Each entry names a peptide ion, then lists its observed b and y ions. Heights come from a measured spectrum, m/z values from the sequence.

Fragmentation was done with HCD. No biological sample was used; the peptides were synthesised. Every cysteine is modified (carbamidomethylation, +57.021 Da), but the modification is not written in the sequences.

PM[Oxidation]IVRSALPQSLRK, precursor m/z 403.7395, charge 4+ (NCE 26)
884.502 = 62 b(8)+, 771.418 = 94 b(7)+,
728.441 = 94 y(6)+, 631.389 = 94 y(5)+,
505.633 = 125 y(13)+++, 503.330 = 656 y(4)+,
500.301 = 94 y(9)++, 491.281 = 62 b(9)++,
456.621 = 156 y(12)+++, 442.755 = 999 b(8)++,
416.298 = 125 y(3)+, 386.213 = 531 b(7)++,
364.724 = 281 y(6)++, 303.214 = 31 y(2)+,
252.169 = 62 y(4)++, 245.095 = 62 b(2)+

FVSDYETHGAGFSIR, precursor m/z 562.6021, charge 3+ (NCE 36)
1237.596 = 30 y(11)+, 1074.533 = 120 y(10)+,
945.490 = 320 y(9)+, 844.442 = 440 y(8)+,
769.865 = 30 y(14)++, 720.331 = 240 y(13)++,
707.383 = 999 y(7)+, 676.815 = 60 y(12)++,
650.362 = 170 y(6)+, 619.302 = 170 y(11)++,
579.325 = 190 y(5)+, 537.770 = 50 y(10)++,
522.303 = 30 y(4)+, 473.249 = 180 y(9)++,
422.725 = 380 y(8)++, 375.235 = 70 y(3)+,
334.176 = 10 b(3)+, 288.203 = 30 y(2)+,
247.144 = 140 b(2)+, 175.119 = 190 y(1)+

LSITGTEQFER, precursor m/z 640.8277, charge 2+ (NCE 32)
1167.564 = 150 y(10)+, 1080.532 = 180 y(9)+,
967.448 = 999 y(8)+, 866.400 = 779 y(7)+,
809.379 = 160 y(6)+, 708.331 = 140 y(5)+,
579.289 = 140 y(4)+, 540.770 = 30 y(9)++,
484.228 = 60 y(8)++, 451.230 = 70 y(3)+,
415.255 = 70 b(4)+, 314.207 = 20 b(3)+,
304.162 = 40 y(2)+, 201.123 = 270 b(2)+,
175.119 = 110 y(1)+